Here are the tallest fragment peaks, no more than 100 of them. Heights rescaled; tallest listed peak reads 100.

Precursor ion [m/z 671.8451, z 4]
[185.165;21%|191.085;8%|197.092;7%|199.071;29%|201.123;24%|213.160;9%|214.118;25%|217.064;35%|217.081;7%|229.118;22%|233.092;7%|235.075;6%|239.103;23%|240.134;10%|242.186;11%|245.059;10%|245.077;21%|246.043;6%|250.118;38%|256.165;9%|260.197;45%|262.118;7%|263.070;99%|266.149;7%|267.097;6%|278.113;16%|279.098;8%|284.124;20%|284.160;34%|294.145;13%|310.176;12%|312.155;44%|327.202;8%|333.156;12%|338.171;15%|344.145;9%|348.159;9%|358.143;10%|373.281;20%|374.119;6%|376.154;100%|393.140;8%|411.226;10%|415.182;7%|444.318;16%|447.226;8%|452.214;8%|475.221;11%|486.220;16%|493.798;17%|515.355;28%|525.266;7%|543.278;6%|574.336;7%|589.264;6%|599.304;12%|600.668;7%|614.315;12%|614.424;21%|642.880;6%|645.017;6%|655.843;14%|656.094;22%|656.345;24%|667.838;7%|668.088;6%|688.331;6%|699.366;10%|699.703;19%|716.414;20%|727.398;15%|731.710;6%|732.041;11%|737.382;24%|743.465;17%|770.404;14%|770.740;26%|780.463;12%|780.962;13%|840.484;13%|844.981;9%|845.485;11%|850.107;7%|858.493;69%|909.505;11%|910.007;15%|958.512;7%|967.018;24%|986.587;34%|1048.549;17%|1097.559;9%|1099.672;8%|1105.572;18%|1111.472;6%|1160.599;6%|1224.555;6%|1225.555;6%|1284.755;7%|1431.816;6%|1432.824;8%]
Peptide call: M[Oxidation]DLVNYDEEKFNALKDEVAALIK (0.99)
Modifications: oxidation on M1
Precursor error: +3.7 ppm
Matched intensity: 78%
Cleavages seen: 19 of 22
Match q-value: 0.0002
Protein match: Elongation factor 1-alpha (tuf, O27132)
Position in protein: 138-160
Taxon: Methanothermobacter thermautotrophicus
Precursor neutral mass: 2683.351 Da
Order taken from the database: M1-D2, N12-A13, I22-K23
Labelled peaks:
260.20 y(2)
373.28 y(3)
444.32 y(4)
515.36 y(5)
614.42 y(6)
743.47 y(7)
858.49 y(8)
986.59 y(9)
493.80 y(9)++
1099.67 y(10)
1284.76 y(12)
642.88 y(12)++
1431.82 y(13)
716.41 y(13)++
780.46 y(14)++
844.98 y(15)++
909.51 y(16)++
967.02 y(17)++
645.02 y(17)+++
1048.55 y(18)++
699.37 y(18)+++
1105.57 y(19)++
737.38 y(19)+++
770.40 y(20)+++
263.07 b(2)
376.15 b(3)
475.22 b(4)
589.26 b(5)
242.19 y(2)-H2O
840.48 y(8)-H2O
958.51 y(17)-NH3++
199.07 b(2)-CH4SO
245.06 b(2)-H2O
312.16 b(3)-CH4SO
358.14 b(3)-H2O
411.23 b(4)-CH4SO
525.27 b(5)-CH4SO
688.33 b(6)-CH4SO
235.08 a(2)
348.16 a(3)
447.23 a(4)
655.84 p-CH4SO++++
185.17 internal LV-CO
201.12 internal DL-CO
213.16 internal LV
214.12 internal VN
217.08 internal DE-CO
229.12 internal DL
245.08 internal DE
250.12 internal NY-CO
256.17 internal AAL
262.12 internal FN
278.11 internal NY
279.10 internal YD
327.20 internal LVN
333.16 internal FNA
344.15 internal DEV
374.12 internal DEE
393.14 internal NYD
415.18 internal DEVA
656.09 p-CH4SO++++ 13C
656.35 p-CH4SO++++ 13C2
699.70 y(18)+++ 13C
770.74 y(20)+++ 13C
780.96 y(14)++ 13C
845.49 y(15)++ 13C
910.01 y(16)++ 13C
1432.82 y(13) 13C

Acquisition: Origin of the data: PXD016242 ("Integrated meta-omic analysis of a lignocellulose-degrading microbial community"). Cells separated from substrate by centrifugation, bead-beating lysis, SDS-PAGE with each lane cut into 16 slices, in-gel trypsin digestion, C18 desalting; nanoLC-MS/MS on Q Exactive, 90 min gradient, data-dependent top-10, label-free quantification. Sample details: organism: SEM1b microbial consortium (Ruminiclostridium thermocellum, Coprothermobacter proteolyticus, Methanothermobacter thermautotrophicus and others); material: cells from culture; medium: spruce cellulose medium; time: 23 h. Proteins were digested with trypsin. Precursors were fragmented using HCD; instrument: Q Exactive.